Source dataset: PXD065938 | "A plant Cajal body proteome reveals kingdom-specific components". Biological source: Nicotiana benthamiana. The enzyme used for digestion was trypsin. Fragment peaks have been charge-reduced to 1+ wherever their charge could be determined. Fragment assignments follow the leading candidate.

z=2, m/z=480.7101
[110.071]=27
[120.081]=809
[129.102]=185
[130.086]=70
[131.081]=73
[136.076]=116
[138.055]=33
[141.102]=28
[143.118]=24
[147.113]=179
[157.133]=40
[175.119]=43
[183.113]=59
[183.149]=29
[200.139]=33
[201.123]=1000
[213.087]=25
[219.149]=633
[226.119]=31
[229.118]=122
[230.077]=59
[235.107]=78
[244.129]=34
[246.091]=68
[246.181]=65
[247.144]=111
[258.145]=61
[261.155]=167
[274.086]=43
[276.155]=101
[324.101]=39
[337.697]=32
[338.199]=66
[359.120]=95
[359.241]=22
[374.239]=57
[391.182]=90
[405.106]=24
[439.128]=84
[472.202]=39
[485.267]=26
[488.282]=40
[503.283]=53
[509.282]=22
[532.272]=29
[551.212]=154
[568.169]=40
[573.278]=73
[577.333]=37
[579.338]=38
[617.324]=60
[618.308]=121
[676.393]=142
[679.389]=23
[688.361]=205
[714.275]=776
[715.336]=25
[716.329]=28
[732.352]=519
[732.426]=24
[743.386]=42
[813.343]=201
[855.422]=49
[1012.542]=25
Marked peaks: 147.113 -> y1 +K; 276.155 -> y2 +E; 391.182 -> y3 +D; 551.212 -> y4 +C[+57.0215]; 714.275 -> y5 +Y; 813.343 -> y6 +V; 247.144 -> b2 +FV; 129.102 -> y1-H2O; 130.086 -> y1-NH3; 258.145 -> y2-H2O; 219.149 -> a2; 324.101 -> internal-YC[+57.0215]; 405.106 -> internal-C[+57.0215]DE; 439.128 -> internal-YC[+57.0215]D; 568.169 -> internal-YC[+57.0215]DE; 120.081 -> immonium F; 136.076 -> immonium Y
Ranked matches:
  FVYC[+57.0215]DEK: firm, 99%
Molecular formula: C43H61N9O14S | Share of listed intensity explained: 48% | Backbone bonds with an ion: 6 of 6 | Observed mass: 959.406 Da